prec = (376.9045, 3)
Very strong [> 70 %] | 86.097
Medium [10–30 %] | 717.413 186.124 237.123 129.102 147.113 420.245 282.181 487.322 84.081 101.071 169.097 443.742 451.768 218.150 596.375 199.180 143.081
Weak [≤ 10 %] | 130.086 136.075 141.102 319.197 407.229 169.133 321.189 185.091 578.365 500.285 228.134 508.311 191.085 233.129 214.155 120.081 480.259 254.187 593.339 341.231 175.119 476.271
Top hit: LLK[Carbamidomethyl]PSITTAK - strong, 85%
PTMs: carbamidomethylation on K3
Formula: C51H93N13O15
Precursor mass error: +0.2 ppm
Intensity explained: 56%
Cleavages seen: 8 of 9
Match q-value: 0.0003
Observed mass: 1127.692 Da
Residues the ladder does not order: P4-S5
Fragment matches:
y(1) +K: 147.113
y(2) +A: 218.150
y(3) +T: 319.197
y(4) +T: 420.245
y(7) +PSI: 717.413
y(8)²⁺ +K[Carbamidomethyl]: 451.768
y(9)²⁺ +L: 508.311
b(5): 596.375
y(1)-H2O: 129.102
y(1)-NH3: 130.086
b(5)-H2O: 578.365
a(2): 199.180
int. PS: 185.091
imm K-NH3: 84.081
imm L/I: 86.097

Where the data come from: Experimental condition: organism: Synechococcus; treatment: cyanophage infection. Proteins were digested with trypsin. Fragmentation was carried out by HCD, with Q Exactive as the instrument.